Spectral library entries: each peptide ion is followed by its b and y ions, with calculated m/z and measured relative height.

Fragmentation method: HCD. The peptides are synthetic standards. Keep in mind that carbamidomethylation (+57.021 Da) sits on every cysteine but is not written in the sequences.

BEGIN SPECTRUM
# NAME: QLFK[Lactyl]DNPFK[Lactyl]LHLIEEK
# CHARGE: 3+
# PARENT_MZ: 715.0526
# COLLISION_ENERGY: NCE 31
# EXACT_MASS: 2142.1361
m/z (Th)	Relative intensity	label
147.113	100	y1
276.155	32	y2
881.509	27	y7
663.377	21	y10^2
768.425	21	y6
242.150	17	b2
777.912	14	y12^2
877.970	13	y13^2
631.366	13	y5
951.504	12	y14^2
1081.625	9	y8
1325.746	9	y10
1228.694	7	y9
818.404	7	b6
720.398	7	y11^2
704.361	7	b5
389.218	6	b3
405.198	5	y3
1867.995	3	b14
518.282	3	y4
1554.816	3	y12
614.850	1	y9^2
203.103	1	y3^2
END SPECTRUM

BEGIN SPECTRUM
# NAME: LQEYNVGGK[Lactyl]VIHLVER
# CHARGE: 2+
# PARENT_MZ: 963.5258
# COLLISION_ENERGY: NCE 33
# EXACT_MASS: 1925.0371
m/z (Th)	Relative intensity	label
1179.684	100	y10
242.150	35	b2
653.373	25	y5
371.193	24	b3
1392.796	23	y12
1278.753	22	y11
766.457	20	y6
175.119	19	y1
1122.663	16	y9
516.314	13	y4
403.230	13	y3
1684.902	12	y14
865.525	12	y7
1555.859	10	y13
304.162	10	y2
1065.641	6	y8
747.367	6	b6
648.299	4	b5
639.880	3	y11^2
534.256	3	b4
590.346	2	y10^2
1160.595	2	b10
1410.738	2	b12
696.902	2	y12^2
778.433	2	y13^2
1523.822	2	b13
561.835	2	y9^2
842.954	2	y14^2
END SPECTRUM

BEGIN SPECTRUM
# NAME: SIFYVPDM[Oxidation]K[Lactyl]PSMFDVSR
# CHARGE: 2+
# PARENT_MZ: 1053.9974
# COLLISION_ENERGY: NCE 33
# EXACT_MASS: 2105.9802
m/z (Th)	Relative intensity	label
348.192	100	b3
1497.671	70	y12
201.123	68	b2
938.440	57	y8
361.219	24	y3
511.255	22	b4
1631.748	21	b13
749.339	18	y12^2
1285.592	12	y10
175.119	10	y1
1138.556	9	y9
1596.740	5	y13
1400.618	5	y11
262.151	5	y2
623.315	5	y5
754.355	3	y6
476.246	3	y4
610.324	3	b5
798.873	2	y13^2
841.387	2	y7
816.378	2	b13^2
END SPECTRUM

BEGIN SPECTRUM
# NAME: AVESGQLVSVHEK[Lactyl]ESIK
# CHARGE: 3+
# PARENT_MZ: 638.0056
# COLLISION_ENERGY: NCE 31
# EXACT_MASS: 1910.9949
m/z (Th)	Relative intensity	label
171.113	100	b2
147.113	37	y1
614.333	35	y10^2
564.798	32	y9^2
806.931	26	y14^2
942.489	22	y7
670.875	21	y11^2
300.155	18	b3
347.229	15	y3
763.415	13	y13^2
871.452	12	b9
260.197	8	y2
476.271	7	y4
471.748	6	y7^2
826.910	5	b15^2
676.388	5	y5
1128.589	5	y9
685.352	4	b7
805.430	3	y6
521.282	3	y8^2
403.219	2	y6^2
1041.557	2	y8
883.452	2	b16^2
734.904	1	y12^2
970.520	1	b10
END SPECTRUM

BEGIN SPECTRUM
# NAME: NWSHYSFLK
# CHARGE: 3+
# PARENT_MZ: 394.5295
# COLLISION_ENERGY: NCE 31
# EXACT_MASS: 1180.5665
m/z (Th)	Relative intensity	label
441.229	100	y7^2
147.113	60	y1
657.361	48	y5
397.713	45	y6^2
494.297	34	y4
260.197	22	y2
301.130	12	b2
794.420	11	y6
407.265	9	y3
388.162	5	b3
534.269	5	y8^2
881.452	4	y7
329.184	4	y5^2
204.136	3	y3^2
518.238	2	b8^2
688.284	1	b5
END SPECTRUM

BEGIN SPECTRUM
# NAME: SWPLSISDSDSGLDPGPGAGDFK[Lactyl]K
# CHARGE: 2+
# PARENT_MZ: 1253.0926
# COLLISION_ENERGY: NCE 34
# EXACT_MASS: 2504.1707
m/z (Th)	Relative intensity	label
1045.531	100	y10
274.119	28	b2
891.457	25	y8
666.346	14	y5
371.171	14	b3
347.229	11	y2
948.479	10	y9
494.297	9	y3
147.113	8	y1
1160.558	8	y11
1330.664	5	y13
571.287	4	b5
484.255	4	b4
609.324	4	y4
1821.814	4	y18
737.383	4	y6
1273.642	3	y12
END SPECTRUM

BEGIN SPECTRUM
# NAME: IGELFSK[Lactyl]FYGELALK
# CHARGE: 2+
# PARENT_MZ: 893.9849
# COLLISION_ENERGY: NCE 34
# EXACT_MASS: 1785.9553
m/z (Th)	Relative intensity	label
300.155	100	b3
1227.662	44	y10
940.514	33	y8
171.113	29	b2
793.445	28	y7
630.382	25	y6
1374.730	22	y11
147.113	18	y1
444.318	16	y4
1140.630	16	y9
260.197	14	y2
331.234	14	y3
413.239	10	b4
1487.814	3	y12
573.361	3	y5
994.524	2	b8
560.308	2	b5
647.340	2	b6
END SPECTRUM

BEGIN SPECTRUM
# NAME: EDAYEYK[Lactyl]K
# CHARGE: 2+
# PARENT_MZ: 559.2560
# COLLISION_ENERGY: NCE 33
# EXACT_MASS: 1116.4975
m/z (Th)	Relative intensity	label
147.113	100	y1
639.335	59	y4
510.292	53	y3
347.229	47	y2
245.077	46	b2
802.398	35	y5
873.435	32	y6
316.114	27	b3
988.462	11	y7
END SPECTRUM

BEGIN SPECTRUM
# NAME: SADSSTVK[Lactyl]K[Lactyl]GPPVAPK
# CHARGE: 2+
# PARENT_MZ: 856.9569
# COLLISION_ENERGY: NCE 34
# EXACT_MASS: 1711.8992
m/z (Th)	Relative intensity	label
665.398	100	y7
1065.630	73	y9
608.377	64	y6
244.166	63	y2
865.514	53	y8
315.203	46	y3
1164.699	28	y10
1265.746	21	y11
274.103	20	b3
159.076	15	b2
361.135	15	b4
1352.778	13	y12
147.113	12	y1
511.324	8	y5
648.284	6	b7
1439.810	5	y13
1048.516	4	b9
549.215	4	b6
1105.537	4	b10
848.400	4	b8
END SPECTRUM

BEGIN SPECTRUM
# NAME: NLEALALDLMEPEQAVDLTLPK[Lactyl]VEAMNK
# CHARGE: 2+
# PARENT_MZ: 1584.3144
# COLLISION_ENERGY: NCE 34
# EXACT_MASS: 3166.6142
m/z (Th)	Relative intensity	label
988.513	100	y8
428.214	29	b4
612.335	24	b6
228.134	21	b2
840.446	17	b8
541.298	17	b5
357.177	16	b3
1101.597	16	y9
592.276	14	y5
463.233	12	y4
691.344	11	y6
261.156	10	y2
1202.645	10	y10
1430.756	8	y12
725.419	8	b7
1315.729	7	y11
392.196	7	y3
953.530	6	b9
1955.015	6	y17
1084.571	5	b10
147.113	3	y1
1529.824	3	y13
1600.861	3	y14
891.460	2	y7
END SPECTRUM

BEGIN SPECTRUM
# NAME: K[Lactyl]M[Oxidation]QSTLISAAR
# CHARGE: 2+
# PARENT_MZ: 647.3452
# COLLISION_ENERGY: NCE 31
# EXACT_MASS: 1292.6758
m/z (Th)	Relative intensity	label
946.532	100	y9
818.473	46	y8
404.225	41	y4
348.159	39	b2
175.119	31	y1
731.441	23	y7
630.393	19	y6
517.309	18	y5
317.193	15	y3
1093.567	14	y10
246.156	13	y2
476.217	11	b3
547.287	9	y10^2
563.249	8	b4
777.381	3	b6
977.497	2	b8
664.297	2	b5
890.465	1	b7
473.769	1	y9^2
1048.534	1	b9
1119.571	1	b10
END SPECTRUM

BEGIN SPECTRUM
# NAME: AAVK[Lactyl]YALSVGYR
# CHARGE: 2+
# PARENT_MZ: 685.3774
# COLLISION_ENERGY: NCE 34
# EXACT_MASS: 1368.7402
m/z (Th)	Relative intensity	label
928.489	100	y8
765.425	57	y7
1128.605	38	y9
581.304	24	y5
694.388	24	y6
175.119	17	y1
395.204	12	y3
242.150	9	b3
442.266	9	b4
143.081	9	b2
1227.673	8	y10
494.272	6	y4
338.182	3	y2
605.329	2	b5
676.366	2	b6
564.806	2	y9^2
END SPECTRUM

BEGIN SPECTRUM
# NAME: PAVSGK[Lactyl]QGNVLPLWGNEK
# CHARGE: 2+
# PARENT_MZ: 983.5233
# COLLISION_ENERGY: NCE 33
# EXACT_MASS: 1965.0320
m/z (Th)	Relative intensity	label
843.436	100	y7
633.299	37	y5
169.097	35	b2
447.220	29	y4
1226.653	21	y11
956.520	21	y8
1010.527	17	b10
911.458	13	b9
1123.611	13	b11
268.166	13	b3
612.335	12	b6
355.198	11	b4
740.394	10	b7
147.113	9	y1
1698.881	9	y15
1354.711	8	y12
1169.631	7	y10
1611.849	7	y14
1055.588	5	y9
746.383	5	y6
390.198	5	y3
1554.828	4	y13
412.219	4	b5
END SPECTRUM

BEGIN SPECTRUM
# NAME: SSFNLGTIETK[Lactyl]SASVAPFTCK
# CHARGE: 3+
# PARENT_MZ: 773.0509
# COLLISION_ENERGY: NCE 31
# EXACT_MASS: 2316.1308
m/z (Th)	Relative intensity	label
147.113	100	y1
549.267	85	b5
436.183	72	b4
322.140	41	b3
822.418	33	y7
490.747	26	y9^2
1050.510	26	b10
684.845	25	y12^2
949.463	24	b9
1408.695	17	b13
175.071	16	b2
749.366	15	y13^2
805.908	14	y14^2
307.143	12	y2
1006.005	7	b19^2
1086.020	6	b20^2
408.191	4	y3
707.336	4	b7
END SPECTRUM